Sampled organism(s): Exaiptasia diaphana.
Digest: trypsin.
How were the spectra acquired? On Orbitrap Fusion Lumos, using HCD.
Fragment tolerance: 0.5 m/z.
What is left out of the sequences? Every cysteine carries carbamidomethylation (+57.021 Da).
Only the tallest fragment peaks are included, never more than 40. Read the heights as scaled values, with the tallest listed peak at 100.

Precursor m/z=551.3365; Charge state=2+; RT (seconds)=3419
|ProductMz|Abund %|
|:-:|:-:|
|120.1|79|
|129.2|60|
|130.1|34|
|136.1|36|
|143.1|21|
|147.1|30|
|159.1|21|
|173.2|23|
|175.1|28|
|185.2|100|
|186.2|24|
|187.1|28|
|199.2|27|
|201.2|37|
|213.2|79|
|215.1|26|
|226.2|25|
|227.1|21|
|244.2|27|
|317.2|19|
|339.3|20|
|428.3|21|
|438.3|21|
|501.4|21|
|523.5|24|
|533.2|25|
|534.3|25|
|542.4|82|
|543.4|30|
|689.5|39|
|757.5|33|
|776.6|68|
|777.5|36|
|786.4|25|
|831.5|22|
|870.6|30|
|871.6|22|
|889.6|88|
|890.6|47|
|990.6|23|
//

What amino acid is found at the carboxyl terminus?
Lysine, written K.

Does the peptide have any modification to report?
None.

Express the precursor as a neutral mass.
The value is 1100.658 Da, the product of (m/z − 1.00728) and 2.

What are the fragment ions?
m/z 120.1: F immonium
m/z 129.2: y1-H2O
m/z 147.1: y1
m/z 185.2: a2
m/z 187.1: y2-NH3
m/z 213.2: b2
m/z 317.2: y3
m/z 428.3: y4-NH3
m/z 689.5: y6
m/z 776.6: y7
m/z 777.5: y7 13C
m/z 870.6: a8
m/z 889.6: y8
m/z 890.6: y8 13C

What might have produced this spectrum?
VLLSFPQIGK, 99%

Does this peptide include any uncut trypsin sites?
No site was missed.

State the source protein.
Glutamate carboxypeptidase 2 (A0A913XF47), residues 126 to 135.

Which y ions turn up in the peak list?
y1, y3, y6, y7 and y8.

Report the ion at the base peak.
The signal at m/z 185.2 corresponds to a2, namely the first 2 residues (VL), charge 1+, minus CO.